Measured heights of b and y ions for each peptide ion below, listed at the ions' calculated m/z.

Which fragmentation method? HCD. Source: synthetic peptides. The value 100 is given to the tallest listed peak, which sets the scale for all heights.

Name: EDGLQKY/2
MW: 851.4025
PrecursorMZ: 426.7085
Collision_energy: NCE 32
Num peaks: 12
182.081 69 y(1)
245.077 10 b(2)
276.163 6 y(4)^2
302.098 12 b(3)
304.674 1 y(5)^2
310.176 100 y(2)
415.182 2 b(4)
438.235 30 y(3)
551.319 7 y(4)
608.340 22 y(5)
671.336 1 b(6)
723.367 7 y(6)

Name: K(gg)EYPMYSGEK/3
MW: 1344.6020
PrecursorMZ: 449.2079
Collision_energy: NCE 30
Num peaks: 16
147.113 24 y(1)
210.608 2 y(4)^2
276.155 6 y(2)
292.140 3 y(5)^2
316.656 2 b(4)^2
333.177 26 y(3)
372.188 28 b(2)
406.186 41 y(7)^2
420.209 73 y(4)
535.251 82 b(3)
583.272 100 y(5)
632.304 22 b(4)
714.313 37 y(6)
763.344 23 b(5)
811.365 42 y(7)
926.408 2 b(6)

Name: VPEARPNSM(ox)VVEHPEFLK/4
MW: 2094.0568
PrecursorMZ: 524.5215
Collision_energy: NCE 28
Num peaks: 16
147.113 10 y(1)
197.128 7 b(2)
317.184 12 y(5)^2
385.713 5 y(6)^2
407.265 2 y(3)
549.274 7 b(10)^2
590.638 14 y(15)^3
598.808 2 b(11)^2
633.361 19 y(5)
633.652 45 y(16)^3
666.003 93 y(17)^3
666.337 100 y(11)^2
770.420 5 y(6)
885.454 2 y(15)^2
899.462 7 y(7)
998.531 5 y(8)

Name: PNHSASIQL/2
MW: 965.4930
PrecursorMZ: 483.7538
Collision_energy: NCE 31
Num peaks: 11
132.102 37 y(1)
260.160 15 y(2)
297.635 18 b(6)^2
349.162 23 b(3)
354.177 6 b(7)^2
418.206 9 b(8)^2
436.194 16 b(4)
507.231 24 b(5)
594.263 100 b(6)
707.347 35 b(7)
835.406 11 b(8)

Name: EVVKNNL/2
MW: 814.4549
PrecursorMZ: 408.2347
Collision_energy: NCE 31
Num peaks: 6
132.102 67 y(1)
229.118 52 b(2)
360.188 28 y(3)
488.283 100 y(4)
570.325 61 b(5)
587.351 85 y(5)

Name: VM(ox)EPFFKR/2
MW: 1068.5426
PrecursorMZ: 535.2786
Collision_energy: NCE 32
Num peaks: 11
175.119 21 y(1)
247.111 25 b(2)
303.214 4 y(2)
347.705 13 y(5)^2
376.154 8 b(3)
450.282 6 y(3)
485.744 16 y(7)^2
597.351 6 y(4)
694.404 100 y(5)
823.446 57 y(6)
970.482 7 y(7)

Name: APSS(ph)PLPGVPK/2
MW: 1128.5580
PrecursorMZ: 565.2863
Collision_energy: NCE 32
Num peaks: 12
147.113 18 y(1)
169.097 13 b(2)
244.166 100 y(2)
256.129 6 b(3)
343.234 4 y(3)
497.308 41 y(5)
529.768 25 y(10)^2
633.264 10 b(6)
707.445 27 y(7)
787.339 6 b(8)
886.407 7 b(9)
961.475 10 y(9)

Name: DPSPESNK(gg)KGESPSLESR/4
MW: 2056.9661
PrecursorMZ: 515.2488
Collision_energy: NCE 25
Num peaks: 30
175.119 3 y(1)
213.087 28 b(2)
252.642 18 y(4)^2
262.151 34 y(2)
300.119 31 b(3)
344.685 43 y(6)^2
388.201 4 y(7)^2
391.194 100 y(3)
457.544 5 b(12)^3
489.895 12 b(13)^3
504.278 77 y(4)
511.594 5 y(13)^3
518.906 18 b(14)^3
526.214 5 b(5)
549.265 2 b(9)^2
556.601 4 b(15)^3
586.959 68 y(15)^3
591.310 50 y(5)
599.615 2 b(16)^3
615.969 59 y(16)^3
642.297 7 b(11)^2
648.320 7 y(17)^3
666.349 2 y(11)^2
685.813 35 b(12)^2
688.362 17 y(6)
766.887 4 y(13)^2
775.394 4 y(7)
777.855 43 b(14)^2
831.408 2 y(14)^2
834.397 5 b(15)^2